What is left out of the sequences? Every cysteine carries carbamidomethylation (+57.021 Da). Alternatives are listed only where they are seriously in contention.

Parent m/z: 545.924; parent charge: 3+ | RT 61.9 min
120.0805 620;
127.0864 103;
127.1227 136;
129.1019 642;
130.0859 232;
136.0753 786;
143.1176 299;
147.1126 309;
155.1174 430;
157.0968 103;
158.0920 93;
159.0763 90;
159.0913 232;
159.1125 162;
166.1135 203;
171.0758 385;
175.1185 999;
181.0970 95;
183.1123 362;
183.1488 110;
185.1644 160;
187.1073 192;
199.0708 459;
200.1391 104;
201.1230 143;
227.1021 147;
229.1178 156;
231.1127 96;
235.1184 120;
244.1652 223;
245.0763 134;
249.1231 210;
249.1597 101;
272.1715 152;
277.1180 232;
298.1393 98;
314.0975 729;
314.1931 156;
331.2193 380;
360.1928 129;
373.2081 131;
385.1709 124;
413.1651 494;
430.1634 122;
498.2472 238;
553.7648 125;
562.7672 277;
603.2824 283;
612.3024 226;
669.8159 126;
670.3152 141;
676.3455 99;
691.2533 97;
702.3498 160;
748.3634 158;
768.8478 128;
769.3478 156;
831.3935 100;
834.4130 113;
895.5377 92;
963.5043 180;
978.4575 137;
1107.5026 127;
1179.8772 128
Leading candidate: (+26)-VGDDVEFEVSSDRR
Chance of being right: 0.75
Peak identities:
175.1185  y1
120.0805  imm. F
413.1651  b4
155.1174  a2
331.2193  y2
183.1123  b2
603.2824  y5-17
562.7672  y9^2+
498.2472  y8^2+
612.3024  y10^2+
166.1135  y2^2+
702.3498  y6-17
314.1931  y2-17
670.3152  y11^2+ 13C
978.4575  y8-17
360.1928  y6^2+
1107.5026  y9-17
669.8159  y11^2+
553.7648  y9-18^2+
385.1709  a4
831.3935  y7-17
298.1393  b3
158.0920  y1-17

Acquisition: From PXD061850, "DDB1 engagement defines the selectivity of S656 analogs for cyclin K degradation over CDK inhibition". This one is from Homo sapiens. Sample conditions: strain: OCI-AML5; material: cells. The sample was digested using trypsin. Fragmentation: HCD; instrument: Q Exactive HF.